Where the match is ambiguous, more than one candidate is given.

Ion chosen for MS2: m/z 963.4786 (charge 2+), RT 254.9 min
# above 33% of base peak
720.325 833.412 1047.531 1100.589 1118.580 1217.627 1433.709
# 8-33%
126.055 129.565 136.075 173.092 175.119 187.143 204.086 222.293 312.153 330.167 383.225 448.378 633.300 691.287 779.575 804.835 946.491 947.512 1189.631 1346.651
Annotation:
| m/z | ion |
|---|---|
| 175.119 | y1 |
| 633.300 | y5 |
| 720.325 | y6 |
| 833.412 | y7 |
| 946.491 | y8 |
| 1047.531 | y9 |
| 1118.580 | y10 |
| 1217.627 | y11 |
| 1433.709 | y13 |
| 330.167 | b3 |
| 1100.589 | y10-H2O |
| 312.153 | b3-H2O |
| 691.287 | b6-H2O |
| 173.092 | int. AT |
| 136.075 | Y immonium |
Candidate: DTIYSEVATLISQNESR
Confidence: confident, 99%
Modified residues: none
Chemical formula: C81H132N22O32
Cleavages seen: 10 of 16
From protein: Pericentriolar material 1 protein (PCM1, Q15154)
Organism: Homo sapiens

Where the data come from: The biological source of the sample is Homo sapiens. The sample: fraction: 08. Cleavage enzyme: trypsin. Fragmentation: HCD.